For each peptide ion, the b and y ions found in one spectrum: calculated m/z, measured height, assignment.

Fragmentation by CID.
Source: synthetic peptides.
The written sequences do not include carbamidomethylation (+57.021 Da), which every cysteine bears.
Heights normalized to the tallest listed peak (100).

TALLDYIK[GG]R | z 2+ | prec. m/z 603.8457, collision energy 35
173.092 3% = b_2
175.119 3% = y_1
286.176 36% = b_3
399.260 14% = b_4
404.719 1% = y_5^2+
417.257 30% = y_2
461.261 10% = y_6^2+
514.287 14% = b_5
517.803 83% = y_7^2+
530.341 28% = y_3
553.322 5% = y_8^2+
677.350 12% = b_6
693.404 40% = y_4
790.435 11% = b_7
808.431 100% = y_5
921.515 51% = y_6
1032.572 13% = b_8
1034.599 12% = y_7

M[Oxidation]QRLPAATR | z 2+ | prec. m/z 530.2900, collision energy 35
515.294 100% = y_5
628.378 50% = y_6
784.413 25% = b_7
885.461 25% = b_8

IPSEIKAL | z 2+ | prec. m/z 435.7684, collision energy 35
132.102 4% = y_1
203.139 2% = y_2
211.144 8% = b_2
298.176 1% = b_3
330.700 2% = y_6^2+
331.234 2% = y_3
370.221 22% = b_7^2+
379.226 100% = y_7^2+
427.219 15% = b_4
444.318 3% = y_4
540.303 2% = b_5
573.361 2% = y_5
660.393 19% = y_6
668.398 4% = b_6
739.435 23% = b_7
757.445 13% = y_7

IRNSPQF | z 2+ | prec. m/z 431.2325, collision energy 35
166.086 33% = y_1
270.192 4% = b_2
284.664 6% = b_5^2+
294.145 2% = y_2
348.693 100% = b_6^2+
374.690 4% = y_6^2+
384.235 4% = b_3
391.198 13% = y_3
471.267 18% = b_4
478.230 3% = y_4
568.320 3% = b_5
592.273 2% = y_5
696.379 70% = b_6

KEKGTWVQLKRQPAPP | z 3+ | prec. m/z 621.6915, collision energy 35
222.134 4% = b_4^2+
258.145 4% = b_2
272.658 12% = b_5^2+
333.190 4% = y_6^2+
386.240 8% = b_3
397.238 10% = y_7^2+
415.232 4% = b_7^2+
443.261 4% = b_4
453.780 4% = y_8^2+
479.261 10% = b_8^2+
509.272 8% = y_5
517.809 10% = y_9^2+
535.803 32% = b_9^2+
544.309 10% = b_5
567.343 10% = y_10^2+
599.851 100% = b_10^2+
660.383 10% = y_11^2+
665.373 78% = y_6
677.901 2% = b_11^2+
710.907 8% = y_12^2+
730.388 10% = b_6
739.417 50% = y_13^2+
741.931 4% = b_12^2+
790.457 14% = b_13^2+
793.468 20% = y_7
803.465 54% = y_14^2+
825.976 6% = b_14^2+
829.457 16% = b_7
867.986 98% = y_15^2+
874.502 4% = b_15^2+
906.552 8% = y_8
957.515 12% = b_8
1034.611 6% = y_9
1070.599 18% = b_9
1133.679 4% = y_10
1198.694 10% = b_10

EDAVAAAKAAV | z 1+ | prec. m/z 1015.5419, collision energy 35
388.255 6% = y_4
459.293 5% = y_5
486.219 3% = b_5
530.330 4% = y_6
557.257 11% = b_6
601.367 4% = y_7
628.294 27% = b_7
700.435 2% = y_8
756.389 14% = b_8
771.472 14% = y_9
827.426 81% = b_9
886.499 2% = y_10
898.463 100% = b_10

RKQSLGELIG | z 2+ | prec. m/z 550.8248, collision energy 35
189.123 3% = y_2
285.203 2% = b_2
302.207 2% = y_3
335.703 2% = b_6^2+
400.225 8% = b_7^2+
413.262 12% = b_3
431.250 2% = y_4
456.767 92% = b_8^2+
472.774 4% = y_9^2+
488.271 6% = y_5
513.309 100% = b_9^2+
601.356 2% = y_6
613.378 12% = b_5
670.399 5% = b_6
688.388 3% = y_7
799.442 15% = b_7
912.526 19% = b_8

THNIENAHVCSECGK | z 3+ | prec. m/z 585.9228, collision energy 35
204.134 1% = y_2
239.114 17% = b_2
353.157 3% = b_3
364.165 4% = y_3
420.173 1% = y_7^2+
459.215 9% = b_8^2+
466.241 2% = b_4
488.702 5% = y_8^2+
508.749 3% = b_9^2+
580.240 7% = y_5
645.764 9% = y_11^2+
696.802 3% = b_12^2+
702.306 19% = y_12^2+
740.270 12% = y_6
759.327 100% = y_13^2+
776.817 1% = b_13^2+
780.363 5% = b_7
805.328 2% = b_14^2+
839.339 13% = y_7
976.398 3% = y_8

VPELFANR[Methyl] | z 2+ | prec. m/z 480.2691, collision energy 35
189.135 4% = y_1
197.128 4% = b_2
261.145 3% = y_4^2+
303.178 8% = y_2
317.687 2% = y_5^2+
326.171 8% = b_3
374.215 19% = y_3
382.208 2% = y_6^2+
430.735 100% = y_7^2+
439.255 9% = b_4
521.283 20% = y_4
586.324 10% = b_5
634.367 17% = y_5
657.361 4% = b_6
763.410 14% = y_6
771.404 2% = b_7
860.462 3% = y_7